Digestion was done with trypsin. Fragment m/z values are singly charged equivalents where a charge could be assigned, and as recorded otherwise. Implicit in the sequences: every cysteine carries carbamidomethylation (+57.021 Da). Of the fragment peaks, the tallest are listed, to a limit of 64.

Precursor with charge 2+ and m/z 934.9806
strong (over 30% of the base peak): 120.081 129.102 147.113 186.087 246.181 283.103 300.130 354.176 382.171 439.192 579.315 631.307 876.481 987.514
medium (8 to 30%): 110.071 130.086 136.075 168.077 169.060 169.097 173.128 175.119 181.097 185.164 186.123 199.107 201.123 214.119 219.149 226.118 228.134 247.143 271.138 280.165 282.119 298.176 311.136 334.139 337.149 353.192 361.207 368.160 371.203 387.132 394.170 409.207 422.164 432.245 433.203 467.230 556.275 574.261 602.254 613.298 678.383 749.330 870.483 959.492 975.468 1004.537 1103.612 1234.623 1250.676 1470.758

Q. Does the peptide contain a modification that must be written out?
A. No modification to report.

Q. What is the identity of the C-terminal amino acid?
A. Lysine, i.e. K.

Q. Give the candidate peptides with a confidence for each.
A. QGNVGYFVQPTVFADVK - 0.99

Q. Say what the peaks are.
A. y1+ (147.113) | y2+ (246.181) | y3+ (361.207) | y4+ (432.245) | y5+ (579.315) | y6+ (678.383) | y8+ (876.481) | y9+ (1004.537) | y10+ (1103.612) | y11+ (1250.676) | y13+ (1470.758) | b2+ (186.087) | b3+ (300.130) | y1-H2O+ (129.102) | y1-NH3+ (130.086) | y9-NH3+ (987.514) | b2-H2O+ (168.077) | b2-NH3+ (169.060) | b3-H2O+ (282.119) | b3-NH3+ (283.103) | b4-NH3+ (382.171) | b5-NH3+ (439.192) | b6-NH3+ (602.254) | b7-NH3+ (749.330) | b9-H2O+ (975.468) | internal-TV-CO (173.128) | internal-PT-H2O (181.097) | internal-NV-CO (186.123) | internal-PT (199.107) | internal-TV (201.123) | internal-NV (214.119) | internal-FV-CO (219.149) | internal-QP (226.118) | internal-VQ (228.134) | internal-FV (247.143) | internal-GNV (271.138) | internal-PTV-H2O (280.165) | internal-PTV (298.176) | internal-YF (311.136) | internal-FAD (334.139) | internal-GYF (368.160) | internal-VGYF (467.230) | internal-PTVFAD (631.307) | imm(F) (120.081) | imm(Y) (136.075)